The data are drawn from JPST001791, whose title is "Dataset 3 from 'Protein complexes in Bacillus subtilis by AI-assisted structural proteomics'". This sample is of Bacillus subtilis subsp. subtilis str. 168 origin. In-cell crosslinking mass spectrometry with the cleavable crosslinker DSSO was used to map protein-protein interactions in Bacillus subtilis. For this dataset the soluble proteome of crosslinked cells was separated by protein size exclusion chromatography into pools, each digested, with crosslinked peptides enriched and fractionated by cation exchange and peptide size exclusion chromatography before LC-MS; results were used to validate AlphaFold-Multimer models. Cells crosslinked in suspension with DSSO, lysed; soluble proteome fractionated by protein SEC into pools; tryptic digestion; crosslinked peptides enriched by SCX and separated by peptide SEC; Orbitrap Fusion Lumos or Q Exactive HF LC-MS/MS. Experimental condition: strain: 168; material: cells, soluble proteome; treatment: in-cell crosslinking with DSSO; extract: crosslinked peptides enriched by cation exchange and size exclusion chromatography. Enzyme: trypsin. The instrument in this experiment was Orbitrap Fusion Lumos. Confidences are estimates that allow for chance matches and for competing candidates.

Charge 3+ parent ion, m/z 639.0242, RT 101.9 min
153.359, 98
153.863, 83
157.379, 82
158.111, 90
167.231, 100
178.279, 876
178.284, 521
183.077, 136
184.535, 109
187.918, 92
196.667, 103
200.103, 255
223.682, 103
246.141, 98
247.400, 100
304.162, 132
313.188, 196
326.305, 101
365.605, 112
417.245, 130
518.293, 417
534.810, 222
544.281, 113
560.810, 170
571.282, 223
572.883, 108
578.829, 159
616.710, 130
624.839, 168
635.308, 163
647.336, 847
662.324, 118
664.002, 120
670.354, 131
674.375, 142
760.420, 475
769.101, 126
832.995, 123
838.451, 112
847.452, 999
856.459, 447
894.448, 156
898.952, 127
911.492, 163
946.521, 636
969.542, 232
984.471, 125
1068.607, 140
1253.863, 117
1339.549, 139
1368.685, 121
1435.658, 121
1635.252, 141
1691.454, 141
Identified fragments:
304.16  y2+
417.25  y3+
518.29  y4+
647.34  y5+
760.42  y6+
847.45  y7+
946.52  y8+
200.10  b2+
313.19  b3+
856.46  b8+
969.54  b9+
1068.61  b10+
183.08  b2-NH3+
838.45  b8-H2O+
Match: AQLLIEGMIVSLETIER - 99%
PTMs: none | Calculated monoisotopic mass: 1914.0496 Da | Matched intensity: 45% | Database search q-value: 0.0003 | From protein: Ribosomal processing cysteine protease Prp (prp, P26942) | Organism: Bacillus subtilis | Order not shown by the fragments: A1-Q2, L4-M8, E16-R17